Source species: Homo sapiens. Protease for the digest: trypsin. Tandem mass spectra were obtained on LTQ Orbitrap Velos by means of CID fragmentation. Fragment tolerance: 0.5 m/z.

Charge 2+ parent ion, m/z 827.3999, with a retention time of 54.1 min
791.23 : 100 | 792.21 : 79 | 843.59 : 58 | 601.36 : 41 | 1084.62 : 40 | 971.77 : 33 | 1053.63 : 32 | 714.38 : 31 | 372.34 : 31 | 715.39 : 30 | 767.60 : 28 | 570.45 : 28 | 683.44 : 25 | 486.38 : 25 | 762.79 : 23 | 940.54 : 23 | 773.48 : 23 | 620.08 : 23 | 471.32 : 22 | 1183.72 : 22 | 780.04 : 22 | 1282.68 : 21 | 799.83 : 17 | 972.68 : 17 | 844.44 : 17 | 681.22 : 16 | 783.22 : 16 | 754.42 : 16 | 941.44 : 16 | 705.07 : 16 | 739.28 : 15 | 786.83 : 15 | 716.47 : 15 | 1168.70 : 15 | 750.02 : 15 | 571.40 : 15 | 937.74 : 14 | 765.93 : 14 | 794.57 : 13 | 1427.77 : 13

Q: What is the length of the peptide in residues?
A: Residues: 14.

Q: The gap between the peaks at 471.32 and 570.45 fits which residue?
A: The gap amounts to 99.13; the matching residue is valine (V) at residue mass 99.07.

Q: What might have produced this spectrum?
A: NIY[+79.9663]VLQELDNPGAK (prob. 0.99)

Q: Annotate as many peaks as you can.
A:
m/z 372.34: y4
m/z 471.32: b3
m/z 486.38: y5
m/z 570.45: b4
m/z 601.36: y6
m/z 683.44: b5
m/z 705.07: y12-H2O(2+)
m/z 714.38: y7
m/z 794.57: b6-NH3
m/z 843.59: y8
m/z 844.44: y8 M+1
m/z 940.54: b7
m/z 941.44: b7 M+1
m/z 971.77: y9
m/z 972.68: y9 M+1
m/z 1053.63: b8
m/z 1084.62: y10
m/z 1168.70: b9
m/z 1183.72: y11
m/z 1282.68: b10

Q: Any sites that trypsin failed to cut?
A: Missed cleavages: none.

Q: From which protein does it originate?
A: X-ray repair cross-complementing protein 6 (XRCC6, P12956), residues 101 to 114.